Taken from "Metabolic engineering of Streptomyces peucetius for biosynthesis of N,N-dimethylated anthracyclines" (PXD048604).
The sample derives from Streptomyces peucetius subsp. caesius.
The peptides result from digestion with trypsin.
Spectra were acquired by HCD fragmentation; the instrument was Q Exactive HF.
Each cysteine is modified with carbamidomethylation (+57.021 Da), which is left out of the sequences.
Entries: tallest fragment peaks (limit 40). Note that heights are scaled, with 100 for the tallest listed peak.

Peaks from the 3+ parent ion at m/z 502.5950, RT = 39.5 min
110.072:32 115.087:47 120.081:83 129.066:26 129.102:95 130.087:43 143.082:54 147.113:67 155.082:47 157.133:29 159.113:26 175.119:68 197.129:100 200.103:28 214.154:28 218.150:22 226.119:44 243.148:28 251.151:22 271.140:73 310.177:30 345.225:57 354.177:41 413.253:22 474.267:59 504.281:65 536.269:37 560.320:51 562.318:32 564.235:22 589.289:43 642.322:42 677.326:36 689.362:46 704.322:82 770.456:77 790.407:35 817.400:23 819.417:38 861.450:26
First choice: KVGGAFEIDDEGIR
Estimated confidence: secure
Not ruled out: none
Elemental formula: C65H104N18O23 | Monoisotopic mass: 1504.7522 Da | Precursor error: +7.3 ppm | Matched intensity: 29% | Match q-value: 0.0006 | Source protein: UDP-N-acetylglucosamine 1-carboxyvinyltransferase (murA, A0ABY6I958) | Measured neutral mass: 1504.763 Da
Marked peaks: y1 175.12; y3 345.23; y4 474.27; y5 589.29; y6 704.32; y7 817.40; b5 413.25; b6 560.32; b7 689.36; imm(F) 120.08